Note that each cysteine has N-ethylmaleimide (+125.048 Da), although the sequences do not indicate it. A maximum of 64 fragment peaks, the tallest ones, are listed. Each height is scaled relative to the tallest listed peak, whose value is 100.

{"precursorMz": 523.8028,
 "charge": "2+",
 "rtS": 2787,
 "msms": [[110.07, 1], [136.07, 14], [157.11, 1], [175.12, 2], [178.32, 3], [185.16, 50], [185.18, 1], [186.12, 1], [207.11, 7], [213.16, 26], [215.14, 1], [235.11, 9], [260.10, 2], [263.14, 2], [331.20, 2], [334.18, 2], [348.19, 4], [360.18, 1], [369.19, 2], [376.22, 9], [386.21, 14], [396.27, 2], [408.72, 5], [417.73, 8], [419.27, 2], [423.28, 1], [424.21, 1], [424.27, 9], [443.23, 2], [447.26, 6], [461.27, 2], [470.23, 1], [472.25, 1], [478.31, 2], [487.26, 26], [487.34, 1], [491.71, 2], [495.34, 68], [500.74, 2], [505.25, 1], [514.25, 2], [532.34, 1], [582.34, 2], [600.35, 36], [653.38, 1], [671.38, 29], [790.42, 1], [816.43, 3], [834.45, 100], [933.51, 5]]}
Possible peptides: {"LVYALTPNR": "confident"}
Error: -0.9 ppm
Share of listed intensity explained: 77%
Bond coverage: 7 of 8
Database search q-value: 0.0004
Neutral mass: 1045.591 Da
Explained peaks:
ion	m/z
y1	175.12
y3	386.21
y4	487.26
y5	600.35
y6	671.38
y7	834.45
y7++	417.73
y8	933.51
b2	213.16
b3	376.22
b4	447.26
y1-H2O	157.11
y3-NH3	369.19
y4-NH3	470.23
y5-H2O	582.34
y6-H2O	653.38
y7-H2O	816.43
y7-H2O++	408.72
a2	185.16
a4	419.27
int. YA-CO	207.11
int. LT	215.14
int. YA	235.11
int. VY	263.14
int. VYA	334.18
int. YAL	348.19
imm. Y	136.07

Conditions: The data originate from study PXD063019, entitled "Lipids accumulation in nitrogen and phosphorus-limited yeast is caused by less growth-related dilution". Organisms in this study: Yarrowia lipolytica and Rhodotorula toruloides. The sample: strain: IFO0880; material: cells; method: label-free data-dependent acquisition, Orbitrap Fusion Lumos. The peptides come from proteins digested with trypsin. The fragments were produced by HCD.